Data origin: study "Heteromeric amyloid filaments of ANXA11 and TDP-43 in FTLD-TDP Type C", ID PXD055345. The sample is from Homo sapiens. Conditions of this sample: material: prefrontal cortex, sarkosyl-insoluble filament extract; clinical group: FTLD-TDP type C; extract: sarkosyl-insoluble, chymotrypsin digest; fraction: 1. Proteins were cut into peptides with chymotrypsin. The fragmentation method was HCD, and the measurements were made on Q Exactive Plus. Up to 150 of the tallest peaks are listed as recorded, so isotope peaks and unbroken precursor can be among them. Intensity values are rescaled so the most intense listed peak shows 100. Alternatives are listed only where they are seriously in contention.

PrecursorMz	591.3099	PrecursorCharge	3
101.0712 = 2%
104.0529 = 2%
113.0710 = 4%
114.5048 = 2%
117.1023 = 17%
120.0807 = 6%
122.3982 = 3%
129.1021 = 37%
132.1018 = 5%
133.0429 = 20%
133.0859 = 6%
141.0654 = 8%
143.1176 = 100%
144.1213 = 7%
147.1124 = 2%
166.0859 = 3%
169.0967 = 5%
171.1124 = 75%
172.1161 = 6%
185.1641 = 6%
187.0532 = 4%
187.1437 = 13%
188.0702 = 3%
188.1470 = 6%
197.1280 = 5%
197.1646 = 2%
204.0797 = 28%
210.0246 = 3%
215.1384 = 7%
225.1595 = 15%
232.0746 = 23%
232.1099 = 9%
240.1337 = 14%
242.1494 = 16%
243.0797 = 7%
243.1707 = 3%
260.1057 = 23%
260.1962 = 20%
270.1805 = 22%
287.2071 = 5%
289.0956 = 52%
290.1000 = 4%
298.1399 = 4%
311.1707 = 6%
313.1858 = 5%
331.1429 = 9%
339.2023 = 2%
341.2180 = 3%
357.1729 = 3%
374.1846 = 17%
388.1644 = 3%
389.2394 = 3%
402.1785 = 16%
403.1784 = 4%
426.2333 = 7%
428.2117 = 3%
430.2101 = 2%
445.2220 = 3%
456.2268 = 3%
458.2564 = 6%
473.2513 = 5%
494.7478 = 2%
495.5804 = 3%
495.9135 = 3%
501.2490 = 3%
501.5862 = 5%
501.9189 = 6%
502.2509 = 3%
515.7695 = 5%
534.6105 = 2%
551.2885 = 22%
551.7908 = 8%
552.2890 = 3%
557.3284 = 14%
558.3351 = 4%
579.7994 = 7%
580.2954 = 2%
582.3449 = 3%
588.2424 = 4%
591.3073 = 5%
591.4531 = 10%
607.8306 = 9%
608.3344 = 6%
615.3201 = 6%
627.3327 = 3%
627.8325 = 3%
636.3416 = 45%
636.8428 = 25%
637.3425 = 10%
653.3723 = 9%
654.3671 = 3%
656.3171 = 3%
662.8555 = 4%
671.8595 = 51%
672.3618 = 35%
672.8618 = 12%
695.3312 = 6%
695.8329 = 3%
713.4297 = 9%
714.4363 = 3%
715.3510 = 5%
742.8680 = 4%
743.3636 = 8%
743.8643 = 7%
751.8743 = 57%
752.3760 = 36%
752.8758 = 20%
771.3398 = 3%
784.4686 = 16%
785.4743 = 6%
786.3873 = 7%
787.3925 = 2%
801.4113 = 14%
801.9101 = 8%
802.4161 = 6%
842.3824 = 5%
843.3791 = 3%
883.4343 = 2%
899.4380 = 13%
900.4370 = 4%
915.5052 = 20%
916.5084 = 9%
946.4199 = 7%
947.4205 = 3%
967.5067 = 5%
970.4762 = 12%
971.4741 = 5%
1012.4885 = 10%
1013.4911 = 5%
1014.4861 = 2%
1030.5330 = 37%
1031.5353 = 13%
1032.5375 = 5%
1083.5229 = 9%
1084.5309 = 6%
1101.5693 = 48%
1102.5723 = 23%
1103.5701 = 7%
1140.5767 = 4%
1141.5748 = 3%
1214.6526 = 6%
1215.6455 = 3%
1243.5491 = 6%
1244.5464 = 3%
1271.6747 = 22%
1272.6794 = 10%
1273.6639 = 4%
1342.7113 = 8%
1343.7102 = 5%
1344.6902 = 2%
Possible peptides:
- GLVC(cam)AGLADMARPAEKL (99%)
Molecular formula: C75H130N22O23S2
Calculated mass: 1770.9121 Da
Mass error: -2.4 ppm
Matched intensity: 74%
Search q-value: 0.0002
From protein: Mitochondrial pyruvate carrier 2 (MPC2, O95563)
Residues: 51-67
Species: Homo sapiens
Precursor neutral mass: 1770.908 Da
Residues whose order the peaks leave open: G1-L2, P13-A14
Identified fragments: 143.1176 -> a2, 171.1124 -> b2, 751.8743 -> y14^2, 289.0956 -> internal C(cam)AG, 671.8595 -> y13^2, 1101.5693 -> y10, 636.3416 -> y12^2, 1030.5330 -> y9, 752.3760 -> y14^2 13C, 672.3618 -> y13^2 13C, 204.0797 -> internal C(cam)A-CO, 636.8428 -> y12^2 13C, 1102.5723 -> y10 13C, 232.0746 -> internal C(cam)A, 260.1057 -> internal VC(cam), 1271.6747 -> y12, 270.1805 -> b3, 551.2885 -> y10^2, 260.1962 -> y2, 752.8758 -> y14^2 13C2, 133.0429 -> Imm-C(cam), 915.5052 -> y8, 402.1785 -> internal C(cam)AGL, 784.4686 -> y7, 242.1494 -> internal AGL, 557.3284 -> y5, 801.4113 -> y15^2, 1031.5353 -> y9 13C, 672.8618 -> y13^2 13C2, 1272.6794 -> y12 13C, 637.3425 -> y12^2 13C2, 607.8306 -> y11^2, 331.1429 -> internal VC(cam)A, 713.4297 -> y6, 232.1099 -> internal VC(cam)-CO, 916.5084 -> y8 13C, 551.7908 -> y10^2 13C, 801.9101 -> y15^2 13C, 1342.7113 -> y13, 743.3636 -> y14-NH3^2, 144.1213 -> a2 13C, 426.2333 -> internal PAEK, 1103.5701 -> y10 13C2, 743.8643 -> y14-NH3^2 13C, 802.4161 -> y15^2 13C2, 172.1161 -> b2 13C, 608.3344 -> y11^2 13C, 501.9189 -> y14^3 13C, 785.4743 -> y7 13C, 1214.6526 -> y11, 458.2564 -> y8^2, 1343.7102 -> y13 13C, 501.5862 -> y14^3, 1032.5375 -> y9 13C2, 132.1018 -> y1, 313.1858 -> internal AGLA, 169.0967 -> internal PA, 473.2513 -> a5, 515.7695 -> y9^2, 591.3073 -> parent^3, 742.8680 -> y14-H2O^2, 290.1000 -> internal C(cam)AG 13C, 662.8555 -> y13-H2O^2, 298.1399 -> internal PAE, 558.3351 -> y5 13C, 403.1784 -> internal C(cam)AGL 13C, 502.2509 -> y14^3 13C2, 501.2490 -> b5, 388.1644 -> internal VC(cam)AG, 714.4363 -> y6 13C, 1215.6455 -> y11 13C, 627.8325 -> y12-NH3^2, 627.3327 -> y12-H2O^2, 243.1707 -> y2-NH3, 552.2890 -> y10^2 13C2, 389.2394 -> y3, 534.6105 -> y15^3, 104.0529 -> Imm-M, 430.2101 -> b4